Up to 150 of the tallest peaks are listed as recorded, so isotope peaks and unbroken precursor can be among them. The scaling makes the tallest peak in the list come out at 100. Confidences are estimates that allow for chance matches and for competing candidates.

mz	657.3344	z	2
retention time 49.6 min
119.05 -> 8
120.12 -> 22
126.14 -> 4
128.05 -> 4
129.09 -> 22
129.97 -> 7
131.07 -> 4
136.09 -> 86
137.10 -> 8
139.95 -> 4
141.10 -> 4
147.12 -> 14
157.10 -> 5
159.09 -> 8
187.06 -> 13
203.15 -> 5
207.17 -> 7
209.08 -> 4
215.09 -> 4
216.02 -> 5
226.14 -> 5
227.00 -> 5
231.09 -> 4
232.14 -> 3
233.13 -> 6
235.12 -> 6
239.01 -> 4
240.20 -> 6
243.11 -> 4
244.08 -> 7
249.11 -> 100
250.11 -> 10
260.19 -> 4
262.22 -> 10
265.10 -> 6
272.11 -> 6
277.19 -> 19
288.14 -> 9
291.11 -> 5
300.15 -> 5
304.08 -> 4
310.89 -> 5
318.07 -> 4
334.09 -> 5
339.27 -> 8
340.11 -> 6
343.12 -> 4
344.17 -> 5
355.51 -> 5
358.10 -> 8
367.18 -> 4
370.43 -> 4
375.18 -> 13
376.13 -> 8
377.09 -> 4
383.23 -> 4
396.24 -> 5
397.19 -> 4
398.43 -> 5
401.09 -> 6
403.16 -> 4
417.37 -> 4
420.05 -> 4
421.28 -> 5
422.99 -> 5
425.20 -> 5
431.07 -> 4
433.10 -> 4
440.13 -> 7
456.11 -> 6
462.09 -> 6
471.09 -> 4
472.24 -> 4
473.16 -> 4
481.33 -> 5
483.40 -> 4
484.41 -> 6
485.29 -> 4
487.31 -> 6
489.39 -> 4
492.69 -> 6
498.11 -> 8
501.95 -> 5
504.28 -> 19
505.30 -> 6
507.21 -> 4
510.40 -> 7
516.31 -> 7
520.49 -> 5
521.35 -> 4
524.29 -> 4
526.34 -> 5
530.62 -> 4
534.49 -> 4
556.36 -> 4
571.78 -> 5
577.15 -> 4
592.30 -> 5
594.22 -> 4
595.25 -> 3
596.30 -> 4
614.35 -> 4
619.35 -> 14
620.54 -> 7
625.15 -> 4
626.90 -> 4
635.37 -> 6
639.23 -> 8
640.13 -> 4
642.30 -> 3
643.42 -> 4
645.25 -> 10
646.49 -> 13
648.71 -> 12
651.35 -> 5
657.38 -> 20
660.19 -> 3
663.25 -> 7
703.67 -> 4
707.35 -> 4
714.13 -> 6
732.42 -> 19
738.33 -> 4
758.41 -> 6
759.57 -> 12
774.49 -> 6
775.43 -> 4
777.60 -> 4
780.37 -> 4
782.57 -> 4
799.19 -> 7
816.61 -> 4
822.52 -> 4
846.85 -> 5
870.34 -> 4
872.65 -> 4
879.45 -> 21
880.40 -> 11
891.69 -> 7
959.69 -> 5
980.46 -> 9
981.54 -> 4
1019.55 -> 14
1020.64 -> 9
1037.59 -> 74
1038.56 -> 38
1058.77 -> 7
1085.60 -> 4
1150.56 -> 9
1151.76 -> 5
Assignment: YIGTFLDELDK (0.99)
Monoisotopic mass: 1312.6551 Da; Mass error: -0.6 ppm; Bonds covered: 10 of 10; From protein: Sulfatase (Ccel_0371, B8I5T9); Species: Ruminiclostridium cellulolyticum
Assigned peaks: 147.12 -> y1; 262.22 -> y2; 375.18 -> y3; 504.28 -> y4; 619.35 -> y5; 732.42 -> y6; 879.45 -> y7; 980.46 -> y8; 1037.59 -> y9; 1150.56 -> y10; 277.19 -> b2; 129.09 -> y1-H2O; 487.31 -> y4-NH3; 1019.55 -> y9-H2O; 249.11 -> a2; 120.12 -> Imm-F; 505.30 -> y4 isotope; 620.54 -> y5 isotope; 880.40 -> y7 isotope; 981.54 -> y8 isotope; 1020.64 -> y9-H2O isotope; 1038.56 -> y9 isotope

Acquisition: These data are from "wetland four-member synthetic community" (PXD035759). Conditions of this sample: organism: Ruminiclostridium cellulolyticum + Desulfovibrio vulgaris + Methanospirillum hungatei + Methanosaeta concilii; strain: H10 + Hildenborough + JF-1 + GP6; material: cells (quad-culture cell pellet); medium: modified VM medium with 10 g/L cellulose. Digestion: trypsin. Instrument = LTQ Orbitrap Elite; fragmentation = HCD. The fragment scans are low resolution (about ±0.5 m/z).